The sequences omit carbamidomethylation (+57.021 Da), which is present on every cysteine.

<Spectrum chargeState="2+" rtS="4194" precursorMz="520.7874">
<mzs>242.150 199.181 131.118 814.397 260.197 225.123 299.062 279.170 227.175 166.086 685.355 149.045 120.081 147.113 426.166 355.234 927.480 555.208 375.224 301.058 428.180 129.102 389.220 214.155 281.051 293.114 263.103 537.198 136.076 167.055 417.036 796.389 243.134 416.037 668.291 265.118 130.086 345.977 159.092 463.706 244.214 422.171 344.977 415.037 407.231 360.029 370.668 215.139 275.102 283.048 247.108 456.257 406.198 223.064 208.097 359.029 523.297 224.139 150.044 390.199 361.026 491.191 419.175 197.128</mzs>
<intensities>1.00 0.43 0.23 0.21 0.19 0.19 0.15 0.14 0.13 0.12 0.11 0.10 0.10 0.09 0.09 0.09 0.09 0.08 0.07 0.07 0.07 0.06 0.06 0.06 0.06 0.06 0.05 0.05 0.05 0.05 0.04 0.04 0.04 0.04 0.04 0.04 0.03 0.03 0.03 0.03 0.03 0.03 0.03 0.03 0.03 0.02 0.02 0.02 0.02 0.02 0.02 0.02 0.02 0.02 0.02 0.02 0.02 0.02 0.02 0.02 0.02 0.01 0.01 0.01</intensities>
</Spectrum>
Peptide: LLEYFDIK (confident)
Formula: C51H77N9O14 | Monoisotopic mass: 1039.5590 Da | Precursor mass error: +1.2 ppm | Backbone bonds with an ion: 6 of 7 | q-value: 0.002 | Precursor neutral mass: 1039.560 Da
Fragment matches: immonium F (120.08); y1-H2O+ (129.10); y1-NH3+ (130.09); immonium Y (136.08); y1+ (147.11); a2+ (199.18); b2+ (227.18); y2+ (260.20); y3+ (375.22); int LEY (406.20); int YFD (426.17); int EYFD (555.21); y5+ (685.36); y6-H2O+ (796.39); y6+ (814.40); y7+ (927.48)

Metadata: Sample organism: Entamoeba histolytica HM-1:IMSS. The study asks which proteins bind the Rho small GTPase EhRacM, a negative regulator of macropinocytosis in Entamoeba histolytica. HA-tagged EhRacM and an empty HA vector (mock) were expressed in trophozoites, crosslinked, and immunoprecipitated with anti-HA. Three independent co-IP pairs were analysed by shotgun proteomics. The sample: strain: HM-1:IMSS; material: trophozoites; genotype: empty vector (pEhEx-HA mock); treatment: DSP crosslinking; medium: BIS medium; extract: anti-HA co-immunoprecipitation eluate. The digest was prepared with trypsin. Measurements were performed with Orbitrap Fusion Lumos as the instrument.